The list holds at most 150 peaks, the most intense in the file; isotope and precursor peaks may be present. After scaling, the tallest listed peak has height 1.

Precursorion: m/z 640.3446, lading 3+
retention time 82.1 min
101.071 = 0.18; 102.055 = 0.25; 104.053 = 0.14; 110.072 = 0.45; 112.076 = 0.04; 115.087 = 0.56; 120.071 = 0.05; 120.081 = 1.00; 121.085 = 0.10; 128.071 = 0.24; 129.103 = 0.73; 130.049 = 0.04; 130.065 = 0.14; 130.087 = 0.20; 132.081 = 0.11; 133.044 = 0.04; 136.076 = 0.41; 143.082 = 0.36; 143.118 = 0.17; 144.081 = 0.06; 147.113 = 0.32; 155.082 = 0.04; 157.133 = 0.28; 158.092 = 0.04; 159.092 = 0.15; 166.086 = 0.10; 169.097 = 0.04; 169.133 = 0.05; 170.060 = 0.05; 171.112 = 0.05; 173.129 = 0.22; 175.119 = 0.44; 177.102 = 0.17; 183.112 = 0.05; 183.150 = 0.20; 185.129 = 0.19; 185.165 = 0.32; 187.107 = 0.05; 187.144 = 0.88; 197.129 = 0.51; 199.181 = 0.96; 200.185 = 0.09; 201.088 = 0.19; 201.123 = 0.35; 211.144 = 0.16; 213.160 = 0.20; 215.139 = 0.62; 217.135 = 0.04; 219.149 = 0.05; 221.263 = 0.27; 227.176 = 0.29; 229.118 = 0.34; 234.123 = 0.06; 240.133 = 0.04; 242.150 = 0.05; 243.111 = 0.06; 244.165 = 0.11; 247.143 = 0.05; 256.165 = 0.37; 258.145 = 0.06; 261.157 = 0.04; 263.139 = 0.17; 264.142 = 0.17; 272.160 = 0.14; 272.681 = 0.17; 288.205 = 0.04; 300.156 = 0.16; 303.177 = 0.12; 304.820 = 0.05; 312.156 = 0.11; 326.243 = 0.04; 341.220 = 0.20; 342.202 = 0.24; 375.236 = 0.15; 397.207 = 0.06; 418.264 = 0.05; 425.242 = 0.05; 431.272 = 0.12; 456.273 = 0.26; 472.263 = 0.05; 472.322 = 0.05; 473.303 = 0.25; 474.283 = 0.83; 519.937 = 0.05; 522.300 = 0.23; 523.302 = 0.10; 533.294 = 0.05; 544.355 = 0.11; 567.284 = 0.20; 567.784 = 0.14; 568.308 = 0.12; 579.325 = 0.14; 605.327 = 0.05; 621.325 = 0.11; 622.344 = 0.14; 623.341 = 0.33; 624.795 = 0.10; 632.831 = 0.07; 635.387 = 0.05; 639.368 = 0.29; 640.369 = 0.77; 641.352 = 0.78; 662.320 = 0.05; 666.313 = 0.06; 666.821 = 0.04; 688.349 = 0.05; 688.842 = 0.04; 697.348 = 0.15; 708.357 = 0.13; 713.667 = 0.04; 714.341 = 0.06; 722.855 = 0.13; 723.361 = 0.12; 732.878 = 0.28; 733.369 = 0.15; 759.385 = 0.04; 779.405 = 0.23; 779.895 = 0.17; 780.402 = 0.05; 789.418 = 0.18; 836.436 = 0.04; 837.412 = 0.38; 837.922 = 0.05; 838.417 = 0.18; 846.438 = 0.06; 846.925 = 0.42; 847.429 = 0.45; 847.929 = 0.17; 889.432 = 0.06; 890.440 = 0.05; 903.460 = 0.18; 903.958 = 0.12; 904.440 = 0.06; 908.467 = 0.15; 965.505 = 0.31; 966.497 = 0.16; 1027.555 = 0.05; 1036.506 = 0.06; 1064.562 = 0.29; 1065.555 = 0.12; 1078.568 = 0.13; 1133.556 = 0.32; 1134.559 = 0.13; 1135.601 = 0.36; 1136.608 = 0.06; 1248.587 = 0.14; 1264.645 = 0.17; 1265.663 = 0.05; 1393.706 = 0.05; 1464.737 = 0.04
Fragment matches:
ion	m/z
y1	175.119
y2	288.205
y5	579.325
y6	708.357
y7	837.412
y8	965.505
y9	1078.568
y10	1135.601
y10(2+)	568.308
y11	1264.645
y11(2+)	632.831
y12	1393.706
y12(2+)	697.348
y13	1464.737
y13(2+)	732.878
y14(2+)	789.418
y15(2+)	846.925
y16(2+)	903.460
b2	227.176
b3	342.202
y1-NH3	158.092
y4-H2O	474.283
y12-H2O(2+)	688.349
y12-NH3(2+)	688.842
b10-NH3(2+)	533.294
a2	199.181
int(DLA)	300.156
Imm-E	102.055
Imm-F	120.081
Imm-F isotope	121.085
a2 isotope	200.185
y7 isotope	838.417
y15(2+) isotope	847.429
y15(2+) 2nd isotope	847.929
y16(2+) isotope	903.958
y10 isotope	1136.608
First choice: LLDLAQ(+0.98)EGLKEESGFLR [99%]
PTMs: deamidation on Q6
Formula: C85H139N21O29
Calculated mass: 1918.0048 Da
Bond coverage: 14 of 16
Observed mass: 1918.012 Da
Order not fixed by the main ion series: S13-F15

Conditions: Sample species: Homo sapiens. Experimental condition: material: liver tissue; method: LC-MS/MS, Q Exactive HF. enzyme=trypsin. The fragmentation method was HCD.